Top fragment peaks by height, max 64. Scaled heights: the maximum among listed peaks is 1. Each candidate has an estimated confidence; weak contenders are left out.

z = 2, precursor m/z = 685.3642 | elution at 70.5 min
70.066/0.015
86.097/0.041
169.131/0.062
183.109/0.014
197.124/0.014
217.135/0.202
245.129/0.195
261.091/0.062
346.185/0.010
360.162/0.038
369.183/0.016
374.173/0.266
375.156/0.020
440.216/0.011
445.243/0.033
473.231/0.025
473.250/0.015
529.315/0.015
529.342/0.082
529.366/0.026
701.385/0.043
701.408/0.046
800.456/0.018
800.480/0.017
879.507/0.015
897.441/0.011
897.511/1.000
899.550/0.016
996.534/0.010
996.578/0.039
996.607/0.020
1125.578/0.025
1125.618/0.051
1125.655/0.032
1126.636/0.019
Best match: IMEVPVGDALLGR
P(correct): 98%
PTMs: none
Theoretical neutral mass: 1368.7435 Da
Mass error: -21.6 ppm
Share of listed intensity explained: 86%
Bonds covered: 6 of 12
Peak assignments:
ion	m/z
immonium P	70.07
immonium L/I	86.10
internal-VP-CO	169.13
internal-VP	197.12
a2	217.14
b2	245.13
internal-ME	261.09
internal-MEV	360.16
b3	374.17
internal-PVGDA	440.22
y5	529.34
y7	701.39
y8	800.46
y9-H2O	879.51
y9	897.51
y10	996.58
y11	1125.62
y11 isotope	1126.64

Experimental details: Recorded for this sample: organism: Lactobacillus reuteri; strain: ATCC 23272; material: cell pellet; time: 60 h growth; medium: MRS broth, anaerobic. The sample was digested using trypsin. The instrument was TripleTOF 5600.